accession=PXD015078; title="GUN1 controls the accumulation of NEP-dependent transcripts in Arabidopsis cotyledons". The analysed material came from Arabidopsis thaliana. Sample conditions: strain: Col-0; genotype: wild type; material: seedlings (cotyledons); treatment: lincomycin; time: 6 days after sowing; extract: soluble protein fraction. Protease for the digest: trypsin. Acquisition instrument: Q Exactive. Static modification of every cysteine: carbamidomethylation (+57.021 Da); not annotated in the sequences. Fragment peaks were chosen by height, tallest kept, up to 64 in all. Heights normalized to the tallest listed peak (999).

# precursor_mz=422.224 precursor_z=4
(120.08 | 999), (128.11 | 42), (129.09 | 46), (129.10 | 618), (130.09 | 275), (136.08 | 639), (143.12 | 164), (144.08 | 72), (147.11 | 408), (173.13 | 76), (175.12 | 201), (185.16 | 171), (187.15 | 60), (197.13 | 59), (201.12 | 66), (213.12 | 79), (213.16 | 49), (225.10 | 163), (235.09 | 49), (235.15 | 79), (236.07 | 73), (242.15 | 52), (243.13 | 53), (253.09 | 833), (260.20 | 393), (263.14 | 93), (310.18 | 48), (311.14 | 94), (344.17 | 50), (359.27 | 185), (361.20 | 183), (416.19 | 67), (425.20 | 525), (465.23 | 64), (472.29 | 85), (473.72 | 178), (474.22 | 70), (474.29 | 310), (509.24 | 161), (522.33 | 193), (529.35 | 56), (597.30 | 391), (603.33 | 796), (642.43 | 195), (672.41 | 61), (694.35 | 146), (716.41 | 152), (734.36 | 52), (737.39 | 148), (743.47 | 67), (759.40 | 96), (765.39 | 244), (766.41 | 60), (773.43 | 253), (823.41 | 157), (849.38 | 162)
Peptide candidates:
1. DHPLRDDPAFYVLK	99%
Modified residues: none
Elemental formula: C78H116N20O22
Share of listed intensity explained: 70%
Backbone bonds with an ion: 9 of 13
Observed mass: 1684.867 Da
Order taken from the database: D1-H2, P3-D6
Peak annotations:
ion	m/z
y(1)	147.11
y(2)	260.20
y(3)	359.27
y(4)	522.33
b(2)	253.09
b(6)	734.36
b(7)	849.38
b(7)++	425.20
b(8)++	473.72
b(9)++	509.24
y(1)-H2O	129.10
y(1)-NH3	130.09
y(10)-H2O++	603.33
b(2)-H2O	235.09
b(7)-H2O++	416.19
a(2)	225.10
internal-VL-CO	185.16
internal-VL	213.16
internal-YV-CO	235.15
internal-YV	263.14
internal-FY	311.14
internal-PLRDD	597.30
internal-PLRDDP	694.35
imm. F	120.08
imm. Y	136.08